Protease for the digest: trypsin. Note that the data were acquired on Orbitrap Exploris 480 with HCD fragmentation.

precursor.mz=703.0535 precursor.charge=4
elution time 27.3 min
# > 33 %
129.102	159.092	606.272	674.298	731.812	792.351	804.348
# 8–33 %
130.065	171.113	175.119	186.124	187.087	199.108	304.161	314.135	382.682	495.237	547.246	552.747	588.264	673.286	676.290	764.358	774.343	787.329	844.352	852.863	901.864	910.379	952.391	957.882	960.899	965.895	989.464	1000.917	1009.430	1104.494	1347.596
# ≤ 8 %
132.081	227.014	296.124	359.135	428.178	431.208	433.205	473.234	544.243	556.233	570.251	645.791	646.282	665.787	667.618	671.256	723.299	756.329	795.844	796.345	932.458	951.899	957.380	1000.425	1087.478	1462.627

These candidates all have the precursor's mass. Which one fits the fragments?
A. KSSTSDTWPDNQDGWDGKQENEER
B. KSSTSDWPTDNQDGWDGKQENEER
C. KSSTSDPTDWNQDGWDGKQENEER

Best fit: B
The counts of b and y ions that match are 20 for A, 24 for B and 19 for C.

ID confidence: firm, 99%
Explained peaks:
159.09: immonium W
175.12: y1
186.12: internal-GK
199.11: b2-NH3
296.12: internal-PTD-H2O
304.16: y2
314.14: internal-PTD
359.14: internal-DGW
428.18: internal-PTDN
433.21: y3
473.23: b5-H2O
495.24: y8²⁺
544.24: b10-H2O²⁺
547.25: y4
552.75: y9²⁺
556.23: internal-PTDNQ
588.26: b6-H2O
606.27: b6
645.79: y10²⁺
665.79: b12-NH3²⁺
673.29: y17³⁺
674.30: b12²⁺
676.29: y5
723.30: b13-NH3²⁺
731.81: b13²⁺
764.36: a7
774.34: b7-H2O
787.33: y6-NH3
792.35: b7
795.84: y13²⁺
796.35: y13²⁺ M+1
804.35: y6
844.35: b15-H2O²⁺
852.86: y14²⁺
901.86: b16-H2O²⁺
910.38: y15²⁺
932.46: y7
951.90: y16-H2O²⁺
952.39: y16-NH3²⁺
960.90: y16²⁺
989.46: y8
1000.43: y17-H2O²⁺
1000.92: y17-NH3²⁺
1009.43: y17²⁺
1087.48: b10-H2O
1104.49: y9
1347.60: b12
1462.63: b13